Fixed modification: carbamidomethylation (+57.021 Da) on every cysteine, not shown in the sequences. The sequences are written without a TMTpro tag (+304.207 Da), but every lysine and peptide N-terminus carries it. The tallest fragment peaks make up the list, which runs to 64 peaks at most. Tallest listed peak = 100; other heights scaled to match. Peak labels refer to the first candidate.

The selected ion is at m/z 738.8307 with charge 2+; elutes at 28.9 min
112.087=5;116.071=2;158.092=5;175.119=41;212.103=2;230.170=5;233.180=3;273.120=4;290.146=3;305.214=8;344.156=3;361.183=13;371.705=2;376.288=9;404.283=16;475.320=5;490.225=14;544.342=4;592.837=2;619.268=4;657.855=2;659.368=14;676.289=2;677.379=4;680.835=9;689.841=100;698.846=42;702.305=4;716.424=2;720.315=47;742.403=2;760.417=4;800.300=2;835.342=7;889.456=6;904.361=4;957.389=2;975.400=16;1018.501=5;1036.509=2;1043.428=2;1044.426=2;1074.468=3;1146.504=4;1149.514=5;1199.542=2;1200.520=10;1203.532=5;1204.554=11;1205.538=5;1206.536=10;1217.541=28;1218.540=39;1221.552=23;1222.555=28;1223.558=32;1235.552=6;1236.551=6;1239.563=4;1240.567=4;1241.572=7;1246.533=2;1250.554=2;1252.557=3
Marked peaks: y1 175.119, y2 290.146, y3 361.183, y4 490.225, y5 619.268, y6 720.315, y7 835.342, b1 404.283, b2 475.320, y1-NH3 158.092, y2-NH3 273.120, y3-NH3 344.156, y6-H2O 702.305, y8-H3PO4 904.361, y9-H3PO4 975.400, b3-H3PO4 544.342, b4-H3PO4 659.368, b5-H3PO4 760.417, b6-H3PO4 889.456, b7-H3PO4 1018.501, b9-H3PO4 1204.554, a1 376.288, prec-H3PO4(2+) 689.841, immonium R-NH3 112.087, intact tag 305.214
ID: VAS(ph)DTEEADR
Posterior probability: 99%
Runners-up: n/a
Theoretical neutral mass: 1475.6466 Da
Error: +0.2 ppm
Matched intensity: 52%
Cleavages seen: 9 of 9
Source protein: Arginine-glutamic acid dipeptide repeats protein (RERE, Q9P2R6)
Residues: 654-663
Taxon: Homo sapiens

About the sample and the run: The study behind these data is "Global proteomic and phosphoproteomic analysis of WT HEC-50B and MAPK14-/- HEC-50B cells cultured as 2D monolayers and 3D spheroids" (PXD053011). organism=Homo sapiens. Sample conditions: strain: HEC-50B; material: cells; time: 12 days culture; extract: phosphopeptides (Fe-NTA enrichment); mixed conditions: wild type and MAPK14 knockout, 2D monolayer and 3D spheroid; fraction: 2. Proteins were digested with trypsin. Spectra were recorded on Orbitrap Exploris 480 using HCD fragmentation.